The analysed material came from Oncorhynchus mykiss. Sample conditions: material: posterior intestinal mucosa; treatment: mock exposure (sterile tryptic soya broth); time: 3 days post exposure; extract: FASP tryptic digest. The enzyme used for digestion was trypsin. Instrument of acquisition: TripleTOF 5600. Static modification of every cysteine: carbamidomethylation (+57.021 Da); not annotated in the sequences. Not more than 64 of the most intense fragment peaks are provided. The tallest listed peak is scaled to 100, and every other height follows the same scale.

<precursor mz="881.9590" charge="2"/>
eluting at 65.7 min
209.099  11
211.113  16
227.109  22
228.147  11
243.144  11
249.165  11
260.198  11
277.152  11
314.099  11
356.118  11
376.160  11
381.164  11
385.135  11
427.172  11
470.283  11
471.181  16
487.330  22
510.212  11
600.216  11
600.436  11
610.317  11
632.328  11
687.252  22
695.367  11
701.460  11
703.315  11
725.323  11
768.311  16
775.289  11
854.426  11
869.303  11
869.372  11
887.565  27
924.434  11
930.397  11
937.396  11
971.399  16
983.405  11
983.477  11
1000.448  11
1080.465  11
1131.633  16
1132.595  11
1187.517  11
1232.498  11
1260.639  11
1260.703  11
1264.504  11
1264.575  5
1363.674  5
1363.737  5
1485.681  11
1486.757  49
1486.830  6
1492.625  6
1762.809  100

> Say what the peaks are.
260.198 is y2, 487.330 is y4, 701.460 is y6, 887.565 is y8, 1131.633 is y10, 695.367 is y12^2, 1486.757 is y13, 277.152 is b2, 249.165 is a2, 600.216 is int PEEDE, 687.252 is int PEEDES

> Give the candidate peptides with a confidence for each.
LYPEEDESVTILNIK
Confidence: 99%

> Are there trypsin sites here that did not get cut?
Missed cleavages: none.